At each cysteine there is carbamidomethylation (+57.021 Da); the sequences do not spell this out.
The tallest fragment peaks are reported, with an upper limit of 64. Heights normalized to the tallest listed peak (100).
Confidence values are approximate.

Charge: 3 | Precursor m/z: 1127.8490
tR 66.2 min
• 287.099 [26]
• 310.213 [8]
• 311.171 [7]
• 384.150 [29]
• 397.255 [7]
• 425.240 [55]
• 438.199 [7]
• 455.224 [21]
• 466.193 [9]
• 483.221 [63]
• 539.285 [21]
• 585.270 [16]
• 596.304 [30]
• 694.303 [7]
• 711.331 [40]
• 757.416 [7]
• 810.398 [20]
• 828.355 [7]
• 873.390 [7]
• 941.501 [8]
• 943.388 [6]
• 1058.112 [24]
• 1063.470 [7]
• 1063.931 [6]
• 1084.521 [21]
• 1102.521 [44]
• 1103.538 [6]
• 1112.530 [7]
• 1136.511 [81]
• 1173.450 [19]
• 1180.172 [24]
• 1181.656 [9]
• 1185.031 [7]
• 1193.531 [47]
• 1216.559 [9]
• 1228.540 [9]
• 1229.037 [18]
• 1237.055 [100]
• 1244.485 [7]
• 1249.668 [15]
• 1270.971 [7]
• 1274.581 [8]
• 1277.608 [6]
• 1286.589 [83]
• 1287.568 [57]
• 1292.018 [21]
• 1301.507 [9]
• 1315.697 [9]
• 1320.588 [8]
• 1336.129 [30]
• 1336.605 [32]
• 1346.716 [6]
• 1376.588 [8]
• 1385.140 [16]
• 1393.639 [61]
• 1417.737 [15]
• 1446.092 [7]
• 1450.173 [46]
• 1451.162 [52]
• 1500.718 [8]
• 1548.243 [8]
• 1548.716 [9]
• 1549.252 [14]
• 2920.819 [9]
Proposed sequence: (carb)-ENPVLDVVSNPEQTAGEERGDGNSGFNEHLK
Chance of being right: 90%
Modifications: carbamylation on the N-terminus
Calculated mass: 3380.5505 Da
Source protein: TP53-binding protein 1 (TP53BP1, Q12888)
Measured neutral mass: 3380.525 Da
Fragment assignments: {"y3": 397.255, "y10": 1102.521, "y12": 1274.581, "y16²⁺": 873.390, "y21²⁺": 1136.511, "y22²⁺": 1193.531, "y23²⁺": 1237.055, "y24²⁺": 1286.589, "y25²⁺": 1336.129, "y26²⁺": 1393.639, "y27²⁺": 1450.173, "y29²⁺": 1548.243, "b2": 287.099, "b3": 384.150, "b4": 483.221, "b5": 596.304, "b6": 711.331, "b7": 810.398, "y10-H2O": 1084.521, "y22-NH3²⁺": 1185.031, "y23-NH3²⁺": 1228.540, "y26-NH3²⁺": 1385.140, "b4-NH3": 466.193, "b6-NH3": 694.303, "b14-NH3": 1548.716, "a4": 455.224, "PVL internal": 310.213, "NPV internal": 311.171, "PVLD internal": 425.240, "y23-NH3²⁺ iso1": 1229.037}

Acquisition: Organism(s): Homo sapiens. Sample conditions: strain: U2OS; treatment: hydroxyurea; time: 24 h; extract: His10-SUMO-2 conjugate purification (denaturing). Peptides were generated by digestion with trypsin. Fragmented by HCD.